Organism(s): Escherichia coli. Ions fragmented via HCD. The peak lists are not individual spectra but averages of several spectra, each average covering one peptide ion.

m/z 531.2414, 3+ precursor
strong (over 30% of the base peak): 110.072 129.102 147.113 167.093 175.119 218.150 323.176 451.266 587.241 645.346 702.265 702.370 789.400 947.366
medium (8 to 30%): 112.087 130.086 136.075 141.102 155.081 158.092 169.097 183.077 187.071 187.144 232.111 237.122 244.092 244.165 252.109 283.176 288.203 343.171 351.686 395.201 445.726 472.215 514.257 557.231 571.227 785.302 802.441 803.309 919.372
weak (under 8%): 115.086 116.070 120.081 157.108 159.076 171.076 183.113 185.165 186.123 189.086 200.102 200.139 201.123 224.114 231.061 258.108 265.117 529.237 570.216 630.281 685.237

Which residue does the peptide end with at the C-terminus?
It is arginine (R).

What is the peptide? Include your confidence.
RGEEDDTSGH(+57.02)YLR - 99%

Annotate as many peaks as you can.
175.119  y1
702.265  b6
451.266  y3
702.370  y5
789.400  y6
587.241  b5
323.176  y4^2
645.346  y4
947.366  b9
110.072  imm. H
288.203  y2
445.726  y7^2
136.075  imm. Y
472.215  b4
351.686  y5^2
571.227  b10^2
803.309  b7
252.109  internal GH(+57.02)
785.302  b7-H2O
112.087  imm. R-NH3
395.201  y6^2
343.171  b3
158.092  y1-NH3
919.372  a9
187.071  internal GE
157.108  y1-H2O
570.216  b5-NH3
159.076  internal GE-CO
685.237  b6-NH3
171.076  internal TS-H2O
224.114  internal GH(+57.02)-CO
189.086  internal TS
231.061  internal DD

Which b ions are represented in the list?
b3, b4, b5, b6, b7, b9 and b10.

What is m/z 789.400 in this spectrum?
m/z 789.400 = y6; the last 6 residues (SGHYLR), charge 1+.

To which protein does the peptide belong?
Molybdenum cofactor biosynthesis protein B (moaB, P0AEZ9), residues 22 to 34.